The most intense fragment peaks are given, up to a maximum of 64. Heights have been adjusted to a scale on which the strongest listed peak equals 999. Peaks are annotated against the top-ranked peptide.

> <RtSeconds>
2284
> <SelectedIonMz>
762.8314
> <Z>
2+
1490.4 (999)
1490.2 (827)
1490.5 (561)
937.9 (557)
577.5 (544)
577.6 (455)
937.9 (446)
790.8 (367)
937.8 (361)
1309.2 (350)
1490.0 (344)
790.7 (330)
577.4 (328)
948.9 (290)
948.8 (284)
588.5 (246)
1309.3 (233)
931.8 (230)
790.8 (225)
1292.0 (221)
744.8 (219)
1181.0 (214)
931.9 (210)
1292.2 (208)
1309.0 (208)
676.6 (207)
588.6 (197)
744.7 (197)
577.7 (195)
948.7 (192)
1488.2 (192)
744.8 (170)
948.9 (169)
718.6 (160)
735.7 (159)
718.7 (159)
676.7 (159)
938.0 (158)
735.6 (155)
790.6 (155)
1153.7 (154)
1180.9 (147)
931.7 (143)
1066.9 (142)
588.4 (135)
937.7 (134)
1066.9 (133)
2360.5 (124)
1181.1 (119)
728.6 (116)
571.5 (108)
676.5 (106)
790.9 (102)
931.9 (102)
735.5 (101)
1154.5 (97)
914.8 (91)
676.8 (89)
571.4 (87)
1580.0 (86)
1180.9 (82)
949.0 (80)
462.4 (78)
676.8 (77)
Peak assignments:
m/z 462.4: y4
m/z 577.5: y5 +D
m/z 676.6: y6 +V
m/z 790.8: y7 +N
m/z 937.9: y8 +F
m/z 1066.9: y9 +E
m/z 1180.9: y10 +N
m/z 1309.0: y11 +Q
m/z 588.5: b5
m/z 735.7: b6 +F
m/z 948.9: b8 +NV
m/z 571.5: b5-NH3
m/z 718.6: b6-NH3
m/z 931.8: b8-NH3
Best match: DTQNEFNVDNNSK
Confidence in the match: 0.90
Intensity explained: 24%
Bonds covered: 8 of 12
Neutral mass: 1523.648 Da
Residues whose order the peaks leave open: D1-T2, N10-K13

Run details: Species in the dataset: Mycoplasmoides genitalium G37 and Mycoplasma mycoides subsp. capri str. GM12. Conditions of this sample: strain: JCVI-Syn3A; material: membrane-enriched cell fraction; genotype: synthetic minimal genome; medium: SP4 medium with 3 mg/mL maltose; time: stationary phase; extract: trypsin/Lys-C digest, C18 cleanup. Peptides were generated by digestion with trypsin. Spectra were acquired on LTQ Orbitrap Velos Pro. Expect fragment mass errors of up to 0.5 m/z.